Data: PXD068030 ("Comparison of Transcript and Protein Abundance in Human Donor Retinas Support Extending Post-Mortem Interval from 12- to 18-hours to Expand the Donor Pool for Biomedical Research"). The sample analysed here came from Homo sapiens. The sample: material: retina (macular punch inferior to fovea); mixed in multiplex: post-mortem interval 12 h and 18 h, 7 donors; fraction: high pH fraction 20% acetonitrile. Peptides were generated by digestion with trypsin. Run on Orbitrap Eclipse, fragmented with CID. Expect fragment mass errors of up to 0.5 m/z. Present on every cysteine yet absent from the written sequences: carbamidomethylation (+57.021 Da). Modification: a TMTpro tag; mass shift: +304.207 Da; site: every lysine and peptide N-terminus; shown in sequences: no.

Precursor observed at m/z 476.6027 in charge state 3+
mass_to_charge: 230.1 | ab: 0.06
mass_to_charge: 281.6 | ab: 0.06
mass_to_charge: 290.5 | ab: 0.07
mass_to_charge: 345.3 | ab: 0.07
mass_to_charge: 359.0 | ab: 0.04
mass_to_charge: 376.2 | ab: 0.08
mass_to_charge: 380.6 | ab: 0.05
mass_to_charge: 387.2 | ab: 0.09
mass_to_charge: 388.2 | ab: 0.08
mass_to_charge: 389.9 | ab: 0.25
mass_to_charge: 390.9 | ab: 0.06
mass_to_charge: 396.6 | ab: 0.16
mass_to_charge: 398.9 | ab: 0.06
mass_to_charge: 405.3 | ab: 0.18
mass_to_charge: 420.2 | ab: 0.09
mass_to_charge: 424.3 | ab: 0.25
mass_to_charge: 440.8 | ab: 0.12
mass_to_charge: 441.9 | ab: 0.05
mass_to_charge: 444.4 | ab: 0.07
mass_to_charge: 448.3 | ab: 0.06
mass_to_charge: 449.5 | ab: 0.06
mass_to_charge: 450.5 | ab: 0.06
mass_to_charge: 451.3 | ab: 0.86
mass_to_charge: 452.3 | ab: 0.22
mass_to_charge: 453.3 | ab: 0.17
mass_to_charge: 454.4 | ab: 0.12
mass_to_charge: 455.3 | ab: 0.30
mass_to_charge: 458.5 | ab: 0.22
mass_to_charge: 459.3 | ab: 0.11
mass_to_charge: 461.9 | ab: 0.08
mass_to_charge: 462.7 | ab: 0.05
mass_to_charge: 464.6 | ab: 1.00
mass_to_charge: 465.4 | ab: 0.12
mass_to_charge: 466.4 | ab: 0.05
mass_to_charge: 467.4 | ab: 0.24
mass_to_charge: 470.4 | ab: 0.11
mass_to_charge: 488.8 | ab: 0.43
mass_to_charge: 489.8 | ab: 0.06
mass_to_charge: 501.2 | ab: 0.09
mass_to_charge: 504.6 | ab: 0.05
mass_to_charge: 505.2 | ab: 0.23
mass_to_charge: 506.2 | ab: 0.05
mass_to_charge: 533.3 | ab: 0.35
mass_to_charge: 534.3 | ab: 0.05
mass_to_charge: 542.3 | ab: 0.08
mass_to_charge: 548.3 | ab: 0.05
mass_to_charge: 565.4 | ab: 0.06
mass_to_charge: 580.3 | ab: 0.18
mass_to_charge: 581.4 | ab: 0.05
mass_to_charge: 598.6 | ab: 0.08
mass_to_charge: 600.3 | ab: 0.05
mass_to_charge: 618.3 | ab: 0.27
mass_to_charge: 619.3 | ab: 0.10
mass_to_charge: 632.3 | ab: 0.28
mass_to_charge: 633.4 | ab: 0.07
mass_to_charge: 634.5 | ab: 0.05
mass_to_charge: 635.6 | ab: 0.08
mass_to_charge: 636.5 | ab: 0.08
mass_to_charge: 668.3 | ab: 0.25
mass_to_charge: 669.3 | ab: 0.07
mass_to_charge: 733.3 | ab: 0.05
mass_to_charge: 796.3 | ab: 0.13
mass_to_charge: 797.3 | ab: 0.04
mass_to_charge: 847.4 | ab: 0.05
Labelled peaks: 345.3: y3; 420.2: b1; 448.3: y8(2+); 464.6: b6-H2O(2+); 505.2: a2 or y9(2+); 533.3: b2; 534.3: b2 isotope; 542.3: b7(2+); 618.3: b9-H2O(2+); 632.3: b3; 633.4: b3 isotope; 668.3: y6; 669.3: y6 isotope; 796.3: y7; 797.3: y7 isotope
Sequence: DLVQGEHLGR
How sure: 98%
Modifications: only the fixed ones | Chemical formula: C55[13C]7H103N17[15N]2O19 | Monoisotopic mass: 1426.7853 Da | Precursor error: +0.7 ppm | Intensity explained: 33% | Observed mass: 1426.786 Da | Order not shown by the fragments: G5-H7, L8-R10